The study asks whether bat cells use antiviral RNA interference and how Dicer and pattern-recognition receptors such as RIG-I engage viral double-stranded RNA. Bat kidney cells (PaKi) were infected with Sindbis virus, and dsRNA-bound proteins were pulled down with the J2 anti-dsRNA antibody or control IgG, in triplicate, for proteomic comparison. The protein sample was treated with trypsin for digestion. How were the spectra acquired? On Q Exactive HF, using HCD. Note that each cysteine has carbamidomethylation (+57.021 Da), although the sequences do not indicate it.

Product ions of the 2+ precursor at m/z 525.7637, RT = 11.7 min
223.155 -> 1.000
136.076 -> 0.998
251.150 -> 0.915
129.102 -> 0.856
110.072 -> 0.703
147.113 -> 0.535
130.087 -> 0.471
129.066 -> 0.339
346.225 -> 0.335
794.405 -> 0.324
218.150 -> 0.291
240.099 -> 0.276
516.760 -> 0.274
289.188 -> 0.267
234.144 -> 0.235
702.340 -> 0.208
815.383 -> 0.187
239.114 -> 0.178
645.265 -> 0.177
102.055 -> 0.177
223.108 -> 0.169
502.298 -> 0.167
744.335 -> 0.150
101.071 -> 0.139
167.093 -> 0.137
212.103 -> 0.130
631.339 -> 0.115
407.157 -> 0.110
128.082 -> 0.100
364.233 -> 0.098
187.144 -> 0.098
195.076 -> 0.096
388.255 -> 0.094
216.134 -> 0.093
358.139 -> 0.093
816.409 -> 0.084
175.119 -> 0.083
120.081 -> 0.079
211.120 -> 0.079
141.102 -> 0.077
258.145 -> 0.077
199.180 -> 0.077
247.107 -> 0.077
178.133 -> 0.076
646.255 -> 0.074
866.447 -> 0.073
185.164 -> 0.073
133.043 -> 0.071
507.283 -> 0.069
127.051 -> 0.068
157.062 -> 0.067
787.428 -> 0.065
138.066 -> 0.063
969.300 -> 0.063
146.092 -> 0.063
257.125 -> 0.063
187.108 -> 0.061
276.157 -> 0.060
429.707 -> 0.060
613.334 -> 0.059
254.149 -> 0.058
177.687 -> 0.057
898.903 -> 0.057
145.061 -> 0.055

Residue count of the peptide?
Residue count: 9.

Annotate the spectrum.
136.076	immonium Y
129.102	y1-18
147.113	y1
130.087	y1-17
794.405	y7
218.150	y2
240.099	b2-17
516.760	precursor-18^2
289.188	y3
239.114	b2-18
645.265	b5-18
102.055	immonium E
502.298	y5
744.335	b6-18
101.071	a1
631.339	y6
407.157	int(YEN)
388.255	y4
257.125	b2
613.334	y6-18

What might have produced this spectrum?
1. QQYENVAAK (high, 99%)

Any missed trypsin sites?
None present.

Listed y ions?
y1, y2, y3, y4, y5, y6 and y7.

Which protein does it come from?
Vimentin (PAL_GLEAN10015834, L5L005), residues 274 to 282.